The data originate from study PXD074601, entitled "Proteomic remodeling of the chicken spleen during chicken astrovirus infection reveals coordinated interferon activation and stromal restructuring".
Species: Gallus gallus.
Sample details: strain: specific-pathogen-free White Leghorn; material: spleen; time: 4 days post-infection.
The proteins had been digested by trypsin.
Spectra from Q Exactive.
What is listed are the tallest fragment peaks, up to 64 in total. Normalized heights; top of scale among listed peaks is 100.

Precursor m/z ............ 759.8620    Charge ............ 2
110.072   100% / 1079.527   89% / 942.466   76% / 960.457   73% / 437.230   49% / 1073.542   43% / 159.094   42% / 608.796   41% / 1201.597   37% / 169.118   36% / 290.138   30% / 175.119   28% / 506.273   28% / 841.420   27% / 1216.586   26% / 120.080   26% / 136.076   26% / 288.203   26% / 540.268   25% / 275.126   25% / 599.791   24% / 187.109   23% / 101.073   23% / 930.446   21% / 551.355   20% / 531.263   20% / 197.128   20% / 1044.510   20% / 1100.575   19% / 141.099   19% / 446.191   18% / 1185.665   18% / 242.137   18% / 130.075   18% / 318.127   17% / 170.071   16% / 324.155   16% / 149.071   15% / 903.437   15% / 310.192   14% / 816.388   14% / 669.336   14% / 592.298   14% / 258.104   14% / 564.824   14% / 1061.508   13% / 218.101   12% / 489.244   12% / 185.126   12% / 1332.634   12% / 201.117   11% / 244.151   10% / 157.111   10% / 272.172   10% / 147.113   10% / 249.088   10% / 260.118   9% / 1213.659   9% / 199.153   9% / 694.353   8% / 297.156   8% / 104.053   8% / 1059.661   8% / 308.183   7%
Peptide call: WMQLGSFYPFSR
Confidence in the match: 0.99
Lower-ranked matches: none
Formula: C73H99N17O17S
Error: -2.0 ppm
Intensity explained: 28%
Bond coverage: 8 of 11
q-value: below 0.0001
From protein: Uncharacterized protein (SIIL, A0A8V0Y3X9)
Measured neutral mass: 1517.709 Da
Fragment matches:
* 104.053 = imm M
* 120.080 = imm F
* 136.076 = imm Y
* 159.094 = imm W
* 175.119 = y1
* 318.127 = b2
* 446.191 = b3
* 489.244 = y4-NH3
* 506.273 = y4
* 592.298 = y10-H2O^2
* 669.336 = y5
* 903.437 = y7
* 960.457 = y8
* 1073.542 = y9
* 1201.597 = y10
* 1332.634 = y11